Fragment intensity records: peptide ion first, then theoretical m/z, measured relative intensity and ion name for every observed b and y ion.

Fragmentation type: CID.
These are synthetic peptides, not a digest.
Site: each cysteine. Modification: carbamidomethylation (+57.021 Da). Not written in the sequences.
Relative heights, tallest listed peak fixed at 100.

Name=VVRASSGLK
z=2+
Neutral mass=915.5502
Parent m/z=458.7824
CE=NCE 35
#,mass/charge,I,label
1,147.113,20,y1
2,199.144,6,b2
3,246.145,2,y5^2+
4,257.161,2,b5^2+
5,260.197,6,y2
6,317.218,12,y3
7,329.188,2,b7^2+
8,355.245,8,b3
9,359.714,5,y7^2+
10,385.730,15,b8^2+
11,404.250,4,y4
12,409.248,9,y8^2+
13,426.282,7,b4
14,491.282,3,y5
15,513.314,5,b5
16,562.320,11,y6
17,600.346,9,b6
18,657.368,34,b7
19,718.421,5,y7
20,770.452,100,b8
21,817.489,1,y8

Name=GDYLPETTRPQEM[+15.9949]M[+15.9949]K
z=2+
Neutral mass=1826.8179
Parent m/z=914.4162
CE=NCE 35
#,mass/charge,I,label
1,294.148,1,y2
2,336.119,16,b3
3,441.184,6,y3
4,449.203,6,b4
5,476.223,2,y7^2+
6,546.256,3,b5
7,570.226,3,y4
8,641.792,1,y10^2+
9,675.298,3,b6
10,690.318,68,y11^2+
11,694.328,1,b12^2+
12,698.285,1,y5
13,746.860,11,y12^2+
14,776.346,2,b7
15,795.338,19,y6
16,828.392,100,y13^2+
17,841.363,9,b14^2+
18,877.394,3,b8
19,951.439,7,y7
20,1033.495,30,b9
21,1052.486,4,y8
22,1130.548,1,b10
23,1153.534,8,y9
24,1258.606,4,b11
25,1282.577,3,y10
26,1379.629,38,y11
27,1387.649,12,b12
28,1534.684,4,b13
29,1681.720,1,b14

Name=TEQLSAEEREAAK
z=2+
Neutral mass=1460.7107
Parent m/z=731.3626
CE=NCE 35
#,mass/charge,I,label
1,218.150,3,y2
2,231.098,7,b2
3,289.187,10,y3
4,359.156,22,b3
5,416.712,1,y7^2+
6,418.230,5,y4
7,452.230,1,y8^2+
8,472.240,9,b4
9,495.746,3,y9^2+
10,522.751,1,b9^2+
11,552.288,11,y10^2+
12,559.272,5,b5
13,574.331,26,y5
14,587.273,6,b10^2+
15,616.318,89,y11^2+
16,622.791,7,b11^2+
17,630.309,3,b6
18,658.310,5,b12^2+
19,680.839,13,y12^2+
20,703.373,33,y6
21,759.352,3,b7
22,832.416,27,y7
23,888.395,5,b8
24,903.453,47,y8
25,990.485,100,y9
26,1044.496,8,b9
27,1103.569,46,y10
28,1173.538,22,b10
29,1231.628,8,y11
30,1244.575,32,b11
31,1315.612,51,b12
32,1360.670,1,y12

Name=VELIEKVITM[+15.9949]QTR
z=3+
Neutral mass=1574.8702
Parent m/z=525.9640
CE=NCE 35
#,mass/charge,I,label
1,175.119,2,y1
2,229.118,17,b2
3,276.134,1,y4^2+
4,276.167,1,y2
5,326.658,2,y5^2+
6,342.202,6,b3
7,383.200,3,y6^2+
8,404.225,3,y3
9,406.250,2,b7^2+
10,432.734,2,y7^2+
11,455.286,4,b4
12,462.792,3,b8^2+
13,551.261,2,y4
14,561.303,20,y9^2+
15,584.329,2,b5
16,617.845,27,y10^2+
17,650.863,9,b11^2+
18,652.308,8,y5
19,674.387,100,y11^2+
20,701.387,3,b12^2+
21,712.424,1,b6
22,738.908,5,y12^2+
23,765.392,2,y6
24,811.492,3,b7
25,864.461,1,y7
26,924.576,1,b8
27,992.556,1,y8
28,1300.718,1,b11

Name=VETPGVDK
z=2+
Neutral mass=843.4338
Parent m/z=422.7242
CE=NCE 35
#,mass/charge,I,label
1,147.113,1,y1
2,229.118,48,b2
3,258.145,1,y5^2+
4,262.140,4,y2
5,308.669,3,y6^2+
6,330.166,19,b3
7,361.208,1,y3
8,373.190,1,y7^2+
9,418.230,1,y4
10,484.240,1,b5
11,515.282,30,y5
12,583.309,2,b6
13,616.330,100,y6
14,698.336,2,b7
15,745.373,6,y7